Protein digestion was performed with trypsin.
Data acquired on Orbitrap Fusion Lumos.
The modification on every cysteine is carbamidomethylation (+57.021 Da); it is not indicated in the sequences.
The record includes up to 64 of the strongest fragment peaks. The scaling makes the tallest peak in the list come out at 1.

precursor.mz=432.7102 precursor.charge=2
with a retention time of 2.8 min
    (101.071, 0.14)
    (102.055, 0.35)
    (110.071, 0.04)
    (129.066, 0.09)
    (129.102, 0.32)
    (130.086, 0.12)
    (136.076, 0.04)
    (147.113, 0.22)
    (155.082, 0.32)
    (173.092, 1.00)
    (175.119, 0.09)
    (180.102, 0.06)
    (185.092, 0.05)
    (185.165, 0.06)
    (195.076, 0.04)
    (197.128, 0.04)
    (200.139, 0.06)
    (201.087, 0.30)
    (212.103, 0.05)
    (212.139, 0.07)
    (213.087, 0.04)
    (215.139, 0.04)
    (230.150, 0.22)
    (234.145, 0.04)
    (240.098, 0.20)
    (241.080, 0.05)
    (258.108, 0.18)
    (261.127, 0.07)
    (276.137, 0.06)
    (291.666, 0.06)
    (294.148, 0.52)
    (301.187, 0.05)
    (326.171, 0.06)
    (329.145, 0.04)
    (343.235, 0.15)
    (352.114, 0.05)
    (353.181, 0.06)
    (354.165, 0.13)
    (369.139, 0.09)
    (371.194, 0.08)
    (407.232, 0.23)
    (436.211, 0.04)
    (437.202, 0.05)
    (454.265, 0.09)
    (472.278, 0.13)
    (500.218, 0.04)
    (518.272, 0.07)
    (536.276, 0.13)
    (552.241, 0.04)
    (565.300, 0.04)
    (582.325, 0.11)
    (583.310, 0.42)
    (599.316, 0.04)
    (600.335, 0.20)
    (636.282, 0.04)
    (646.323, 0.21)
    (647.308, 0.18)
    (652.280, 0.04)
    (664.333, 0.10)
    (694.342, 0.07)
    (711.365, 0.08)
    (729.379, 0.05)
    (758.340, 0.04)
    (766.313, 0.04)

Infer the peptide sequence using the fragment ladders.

For precursor m/z 432.7102 and charge 2+: neutral mass 863.406 Da.

y ladder, read from the C-terminal end, beginning with water plus a proton (19.018):
y1 147.113: +128.095 = K
y2 294.148: +147.035 = M(+15.99)
y3 407.232: +113.084 = L/I
y4 536.276: +129.044 = E
y5 664.333: +128.057 = Q
The last y ion falls 200.08 short of MH+, which corresponds to a gap that may be A + E (this step gives no order)

Stepping through the b ions from the N-terminus, beginning from a proton (1.007):
b2 201.087: +200.080 = a gap that may be A + E (this step gives no order)
b3 329.145: +128.058 = Q

Reading, N- to C-terminus: [200.080]QELM[+15.9949]K (unresolved stretches are given as masses). I and L are not distinguished.

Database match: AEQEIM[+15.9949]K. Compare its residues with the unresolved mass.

Gap 200.080 -> AE (200.080)
Peptide mass: 863.406 Da (calculated).

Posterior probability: 0.99
What each peak is:
Q immonium: 101.071
E immonium: 102.055
y1-H2O: 129.102
y1-NH3: 130.086
y1: 147.113
a2: 173.092
b2: 201.087
y2-CH4SO: 230.150
y2-H2O: 276.137
y2: 294.148
b3: 329.145
y3-CH4SO: 343.235
int(QEI-H2O): 353.181
int(QEI): 371.194
y3: 407.232
y4-CH4SO: 472.278
y4: 536.276
y5-CH4SO: 600.335
y5-H2O: 646.323
y5-NH3: 647.308
y5: 664.333
y6-CH4SO: 729.379